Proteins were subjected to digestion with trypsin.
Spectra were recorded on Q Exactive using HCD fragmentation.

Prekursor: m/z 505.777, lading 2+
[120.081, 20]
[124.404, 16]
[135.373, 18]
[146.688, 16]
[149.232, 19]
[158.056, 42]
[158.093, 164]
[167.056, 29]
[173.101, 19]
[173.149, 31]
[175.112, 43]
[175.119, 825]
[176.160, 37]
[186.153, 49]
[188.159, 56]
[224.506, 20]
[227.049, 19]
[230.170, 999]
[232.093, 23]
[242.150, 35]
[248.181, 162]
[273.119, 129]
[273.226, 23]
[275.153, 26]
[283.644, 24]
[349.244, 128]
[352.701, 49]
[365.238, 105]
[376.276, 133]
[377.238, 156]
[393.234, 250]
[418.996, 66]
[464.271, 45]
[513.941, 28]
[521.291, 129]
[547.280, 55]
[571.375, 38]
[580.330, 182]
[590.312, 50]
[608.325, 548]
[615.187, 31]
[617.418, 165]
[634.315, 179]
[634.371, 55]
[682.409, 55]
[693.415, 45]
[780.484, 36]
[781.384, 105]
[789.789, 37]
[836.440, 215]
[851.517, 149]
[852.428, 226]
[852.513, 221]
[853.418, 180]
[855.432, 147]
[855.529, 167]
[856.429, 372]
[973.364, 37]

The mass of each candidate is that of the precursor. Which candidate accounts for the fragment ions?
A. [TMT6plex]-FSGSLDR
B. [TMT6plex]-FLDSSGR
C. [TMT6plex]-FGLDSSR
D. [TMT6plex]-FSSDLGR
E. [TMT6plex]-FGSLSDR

The answer is [TMT6plex]-FSGSLDR, option A. Series b and y, matched ions: 8 for A, 4 for B, 4 for C, 6 for D and 6 for E.

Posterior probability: 95%
Fragment matches: 230.17 = cleaved tag, 175.12 = y1, 608.33 = b4, 836.44 = b6, 580.33 = a4, 634.32 = y6, 158.09 = y1-NH3, 377.24 = b1, 521.29 = b3, 273.12 = y2-NH3, 349.24 = a1, 547.28 = y5, 590.31 = b4-H2O, 464.27 = b2, 232.09 = int(SGS), 120.08 = imm(F)